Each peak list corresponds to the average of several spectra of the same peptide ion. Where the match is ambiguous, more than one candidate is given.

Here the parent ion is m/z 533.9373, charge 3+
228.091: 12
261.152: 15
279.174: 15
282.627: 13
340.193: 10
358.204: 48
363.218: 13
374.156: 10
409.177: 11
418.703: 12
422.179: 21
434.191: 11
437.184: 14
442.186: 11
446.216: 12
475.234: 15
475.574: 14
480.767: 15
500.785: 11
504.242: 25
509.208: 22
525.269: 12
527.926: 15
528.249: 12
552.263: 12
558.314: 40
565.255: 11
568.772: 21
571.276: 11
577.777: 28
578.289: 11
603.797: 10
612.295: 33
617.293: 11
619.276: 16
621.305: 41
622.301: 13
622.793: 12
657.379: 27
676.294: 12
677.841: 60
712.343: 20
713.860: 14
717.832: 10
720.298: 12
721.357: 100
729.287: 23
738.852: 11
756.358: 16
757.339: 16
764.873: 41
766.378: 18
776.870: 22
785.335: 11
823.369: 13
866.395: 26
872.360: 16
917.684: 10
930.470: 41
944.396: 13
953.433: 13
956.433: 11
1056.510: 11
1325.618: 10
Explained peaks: 721.357 y15++ | 677.841 y14++ | 358.204 y4 | 764.873 y16++ | 930.470 y10 | 621.305 y13++ | 558.314 y6 | 612.295 y13-H2O++ | 577.777 y12++ | 657.379 y7 | 568.772 y12-H2O++ | 712.343 y15-H2O++ | 756.358 y16-NH3++ | 757.339 b8 | 527.926 prec-H2O+++ | 261.152 y3 | 525.269 y11-H2O++ | 528.249 prec-NH3+++ | 228.091 b3-H2O | 446.216 b5 | 565.255 b12++ | 578.289 y12++ iso1 | 340.193 y4-H2O
Possible peptides:
1. ASSLSSHSGEVSLPGGK (confidence 99%)
Modified residues: none; Intensity explained: 53%; Backbone bonds with an ion: 12 of 16

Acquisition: The biological source of the sample is Zea mays. The data were collected using CID fragmentation.